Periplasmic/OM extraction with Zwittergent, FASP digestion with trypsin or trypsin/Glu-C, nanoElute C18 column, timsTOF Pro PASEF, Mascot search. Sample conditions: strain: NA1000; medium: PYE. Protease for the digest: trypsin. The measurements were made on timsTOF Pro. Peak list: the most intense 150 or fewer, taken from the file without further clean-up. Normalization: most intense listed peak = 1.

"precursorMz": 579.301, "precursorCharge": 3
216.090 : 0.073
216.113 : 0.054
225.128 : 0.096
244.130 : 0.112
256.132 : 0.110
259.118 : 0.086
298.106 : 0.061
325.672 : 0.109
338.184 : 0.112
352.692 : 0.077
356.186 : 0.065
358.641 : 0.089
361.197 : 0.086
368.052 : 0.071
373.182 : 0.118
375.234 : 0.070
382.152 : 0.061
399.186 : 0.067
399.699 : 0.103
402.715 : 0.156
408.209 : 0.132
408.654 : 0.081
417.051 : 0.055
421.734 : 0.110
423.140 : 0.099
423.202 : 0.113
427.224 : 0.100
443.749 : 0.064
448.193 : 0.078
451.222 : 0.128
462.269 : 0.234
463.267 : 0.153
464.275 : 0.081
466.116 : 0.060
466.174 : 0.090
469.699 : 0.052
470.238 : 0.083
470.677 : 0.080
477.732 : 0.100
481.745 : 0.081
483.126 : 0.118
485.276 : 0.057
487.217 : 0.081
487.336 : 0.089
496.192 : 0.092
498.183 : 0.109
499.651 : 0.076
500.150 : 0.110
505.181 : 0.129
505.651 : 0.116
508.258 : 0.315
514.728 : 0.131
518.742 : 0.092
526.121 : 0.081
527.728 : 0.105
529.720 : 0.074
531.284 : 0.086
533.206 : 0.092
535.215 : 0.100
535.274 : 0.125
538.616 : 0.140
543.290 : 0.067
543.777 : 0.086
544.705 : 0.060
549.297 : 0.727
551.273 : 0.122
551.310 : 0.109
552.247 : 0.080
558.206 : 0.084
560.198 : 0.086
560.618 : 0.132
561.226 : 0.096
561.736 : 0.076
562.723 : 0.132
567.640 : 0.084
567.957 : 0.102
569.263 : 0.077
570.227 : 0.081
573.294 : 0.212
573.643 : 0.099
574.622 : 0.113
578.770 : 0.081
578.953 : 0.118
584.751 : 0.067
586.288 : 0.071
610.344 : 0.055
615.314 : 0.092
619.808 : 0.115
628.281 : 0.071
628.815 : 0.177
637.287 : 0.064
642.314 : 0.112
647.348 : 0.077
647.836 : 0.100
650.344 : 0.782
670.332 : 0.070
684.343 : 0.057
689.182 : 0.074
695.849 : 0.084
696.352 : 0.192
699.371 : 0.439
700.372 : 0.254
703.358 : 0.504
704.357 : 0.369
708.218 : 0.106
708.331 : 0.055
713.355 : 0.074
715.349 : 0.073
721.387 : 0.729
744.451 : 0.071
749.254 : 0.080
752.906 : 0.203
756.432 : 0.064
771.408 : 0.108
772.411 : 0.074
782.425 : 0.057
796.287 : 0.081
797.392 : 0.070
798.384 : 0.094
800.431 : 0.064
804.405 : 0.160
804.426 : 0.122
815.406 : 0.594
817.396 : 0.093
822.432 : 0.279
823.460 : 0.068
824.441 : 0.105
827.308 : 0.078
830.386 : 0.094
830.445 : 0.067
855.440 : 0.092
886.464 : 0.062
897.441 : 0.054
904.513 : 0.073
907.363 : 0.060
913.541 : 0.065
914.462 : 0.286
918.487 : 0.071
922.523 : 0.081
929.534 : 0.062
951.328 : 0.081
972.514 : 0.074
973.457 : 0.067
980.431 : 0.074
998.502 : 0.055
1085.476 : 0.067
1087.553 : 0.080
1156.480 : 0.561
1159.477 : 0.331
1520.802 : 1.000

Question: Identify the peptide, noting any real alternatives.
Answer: SQINRTDVTATSSTVR (0.99)

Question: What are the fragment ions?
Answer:
325.672,y6(2+)
361.197,y7(2+)
373.182,int. RTD
375.234,y3
402.715,y8-18(2+)
408.209,b7(2+)
462.269,y4
508.258,b9(2+)
531.284,y5-18
535.274,b10-17(2+)
543.777,b10(2+)
549.297,y5
573.294,precursor-18(3+)
628.815,b12-18(2+)
647.348,y12(2+)
650.344,y6
695.849,y13-17(2+)
721.387,y7
797.392,b7-18
798.384,b7-17
804.426,y8-18
815.406,b7
822.432,y8
897.441,b8-17
914.462,b8
998.502,b9-17
1520.802,y14

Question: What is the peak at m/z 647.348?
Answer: mz=647.348; ion=y12(2+); description=the last 12 residues (RTDVTATSSTVR), charge 2+

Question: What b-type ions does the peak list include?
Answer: b7, b8, b9 and b10.

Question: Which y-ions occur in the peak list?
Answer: y3, y4, y5, y6, y7, y8, y12 and y14.